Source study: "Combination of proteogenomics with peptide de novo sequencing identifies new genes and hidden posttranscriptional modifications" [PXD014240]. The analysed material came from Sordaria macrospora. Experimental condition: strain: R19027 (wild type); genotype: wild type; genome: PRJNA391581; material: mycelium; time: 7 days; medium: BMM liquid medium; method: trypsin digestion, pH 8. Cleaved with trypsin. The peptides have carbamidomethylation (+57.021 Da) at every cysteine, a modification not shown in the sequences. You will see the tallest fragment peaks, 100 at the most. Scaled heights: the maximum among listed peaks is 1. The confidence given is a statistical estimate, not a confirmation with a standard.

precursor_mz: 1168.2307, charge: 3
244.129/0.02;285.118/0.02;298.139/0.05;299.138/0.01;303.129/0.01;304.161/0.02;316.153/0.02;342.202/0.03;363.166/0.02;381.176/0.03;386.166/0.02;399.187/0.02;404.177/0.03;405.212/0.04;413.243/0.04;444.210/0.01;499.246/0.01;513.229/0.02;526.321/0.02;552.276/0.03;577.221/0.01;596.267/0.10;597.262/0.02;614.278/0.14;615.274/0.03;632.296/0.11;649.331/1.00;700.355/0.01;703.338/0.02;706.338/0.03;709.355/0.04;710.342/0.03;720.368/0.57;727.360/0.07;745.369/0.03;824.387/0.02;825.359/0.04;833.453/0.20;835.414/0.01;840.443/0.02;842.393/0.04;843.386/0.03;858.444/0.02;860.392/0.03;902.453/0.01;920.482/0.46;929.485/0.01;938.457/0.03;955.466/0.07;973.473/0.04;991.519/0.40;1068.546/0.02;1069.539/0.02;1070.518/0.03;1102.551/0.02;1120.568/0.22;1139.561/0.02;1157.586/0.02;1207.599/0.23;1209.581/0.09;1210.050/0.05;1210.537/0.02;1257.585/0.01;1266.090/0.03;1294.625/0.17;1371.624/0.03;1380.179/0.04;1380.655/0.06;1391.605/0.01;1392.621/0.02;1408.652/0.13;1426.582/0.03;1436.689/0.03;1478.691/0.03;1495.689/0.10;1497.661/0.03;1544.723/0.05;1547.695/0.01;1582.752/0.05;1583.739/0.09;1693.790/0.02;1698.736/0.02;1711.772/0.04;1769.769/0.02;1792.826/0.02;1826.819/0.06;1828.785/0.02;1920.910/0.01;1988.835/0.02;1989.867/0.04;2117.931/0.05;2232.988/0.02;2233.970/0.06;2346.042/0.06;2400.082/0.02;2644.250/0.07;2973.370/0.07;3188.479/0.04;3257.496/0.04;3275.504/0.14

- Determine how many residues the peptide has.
  32 residues long.

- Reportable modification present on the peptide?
  Nope.

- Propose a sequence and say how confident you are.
  EVSTNTLDLLAIDKYDESSNSSEASLAPFTER
How sure: 99%

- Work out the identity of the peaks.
  244.129 DK internal, 285.118 STN-H2O internal, 298.139 b3-H2O, 303.129 STN internal, 304.161 y2, 316.153 b3, 342.202 LDL internal, 399.187 b4-H2O, 404.177 STNT internal, 405.212 y3, 444.210 NTLD internal, 513.229 b5-H2O, 552.276 y4, 614.278 b6-H2O, 615.274 b6-NH3, 632.296 b6, 649.331 y5, 703.338 y6-NH3, 720.368 y6, 727.360 b7-H2O, 745.369 b7, 833.453 y7, 842.393 b8-H2O, 843.386 b8-NH3, 860.392 b8, 920.482 y8, 955.466 b9-H2O, 973.473 b9, 991.519 y9, 1068.546 b10-H2O, 1069.539 b10-NH3, 1102.551 y10-H2O, 1120.568 y10, 1139.561 b21-H2O^2+, 1157.586 b11, 1207.599 y11, 1294.625 y12, 1408.652 y13, 1478.691 y14-NH3, 1495.689 y14, 1582.752 y15, 1693.790 y16-H2O, 1711.772 y16, 1826.819 y17, 1920.910 b17, 1989.867 y18, 2117.931 y19, 2232.988 y20, 2346.042 y21, 2400.082 y22-NH3, 3257.496 y30-NH3

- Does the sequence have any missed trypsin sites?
  Uncut after K14; total 1.

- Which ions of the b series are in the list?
  b3, b6, b7, b8, b9, b11 and b17.

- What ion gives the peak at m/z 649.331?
  Assignment for m/z 649.331: y5, i.e. the last 5 residues (PFTER), charge 1+.